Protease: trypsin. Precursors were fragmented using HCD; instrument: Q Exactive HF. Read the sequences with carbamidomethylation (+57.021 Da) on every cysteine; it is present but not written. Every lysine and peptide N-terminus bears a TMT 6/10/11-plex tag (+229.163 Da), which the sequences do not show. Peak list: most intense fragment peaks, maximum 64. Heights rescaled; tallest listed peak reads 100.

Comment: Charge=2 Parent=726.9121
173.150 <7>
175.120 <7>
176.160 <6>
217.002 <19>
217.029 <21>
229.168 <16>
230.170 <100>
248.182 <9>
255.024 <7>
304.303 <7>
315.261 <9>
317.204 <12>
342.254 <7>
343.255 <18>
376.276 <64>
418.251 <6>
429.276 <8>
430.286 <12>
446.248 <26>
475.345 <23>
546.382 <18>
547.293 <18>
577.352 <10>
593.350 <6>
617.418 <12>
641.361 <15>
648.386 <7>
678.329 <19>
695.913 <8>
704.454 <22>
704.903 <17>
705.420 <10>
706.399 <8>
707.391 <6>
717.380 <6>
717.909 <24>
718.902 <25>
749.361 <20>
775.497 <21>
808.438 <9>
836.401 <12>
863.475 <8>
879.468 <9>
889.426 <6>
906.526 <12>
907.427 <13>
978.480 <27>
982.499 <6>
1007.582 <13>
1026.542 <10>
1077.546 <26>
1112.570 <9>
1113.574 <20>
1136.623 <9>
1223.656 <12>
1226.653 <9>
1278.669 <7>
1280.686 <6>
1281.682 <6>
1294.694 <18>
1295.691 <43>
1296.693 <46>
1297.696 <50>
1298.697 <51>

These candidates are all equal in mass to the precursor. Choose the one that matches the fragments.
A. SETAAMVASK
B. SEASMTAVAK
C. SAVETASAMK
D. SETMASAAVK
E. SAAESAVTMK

Choice D, SETMASAAVK.

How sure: near certain
Marked peaks: y1 at 376.276, y2 at 475.345, y3 at 546.382, y4 at 617.418, y5 at 704.454, y6 at 775.497, y7 at 906.526, y8 at 1007.582, y9 at 1136.623, b1 at 317.204, b2 at 446.248, b3 at 547.293, b4 at 678.329, b5 at 749.361, b6 at 836.401, b7 at 907.427, b8 at 978.480, b9 at 1077.546, b7-H2O at 889.426, a2 at 418.251, prec-H2O++ at 717.909, intact tag at 230.170